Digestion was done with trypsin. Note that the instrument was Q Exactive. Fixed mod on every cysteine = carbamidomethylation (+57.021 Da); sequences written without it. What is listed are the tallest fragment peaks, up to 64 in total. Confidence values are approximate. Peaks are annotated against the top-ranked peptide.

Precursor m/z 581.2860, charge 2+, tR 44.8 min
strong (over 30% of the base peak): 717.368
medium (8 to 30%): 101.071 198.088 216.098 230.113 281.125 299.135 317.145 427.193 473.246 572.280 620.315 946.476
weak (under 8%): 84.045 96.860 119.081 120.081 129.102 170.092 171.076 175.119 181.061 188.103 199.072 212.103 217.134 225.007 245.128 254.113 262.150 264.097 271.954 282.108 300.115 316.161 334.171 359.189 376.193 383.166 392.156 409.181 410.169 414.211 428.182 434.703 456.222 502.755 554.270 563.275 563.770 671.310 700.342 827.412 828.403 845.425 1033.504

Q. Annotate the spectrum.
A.
y(1) +R	175.119
y(2) +S	262.150
y(3) +N	376.193
y(4) +P	473.246
y(5) +F	620.315
y(6) +P	717.368
y(6)++	359.189
y(7) +Q	845.425
y(8) +T	946.476
y(9) +S	1033.504
b(2) +QS	216.098
b(3) +T	317.145
y(4)-NH3	456.222
y(6)-NH3	700.342
y(7)-H2O	827.412
y(7)-NH3	828.403
y(7)-H2O++	414.211
b(2)-H2O	198.088
b(2)-NH3	199.072
b(3)-H2O	299.135
b(3)-NH3	300.115
b(4)-H2O	427.193
b(4)-NH3	428.182
b(6)-H2O	671.310
a(1)	101.071
a(2)	188.103
parent-H2O++	572.280
internal-PN	212.103
internal-PF-CO	217.134
internal-TQ	230.113
internal-PF	245.128
immonium Q-NH3	84.045
immonium F	120.081

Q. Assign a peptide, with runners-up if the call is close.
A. QSTQPFPNSR
How sure: 99%

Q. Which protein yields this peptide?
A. Phosphomethylpyrimidine synthase (thiC, Q9HUJ2), residues 18 to 27.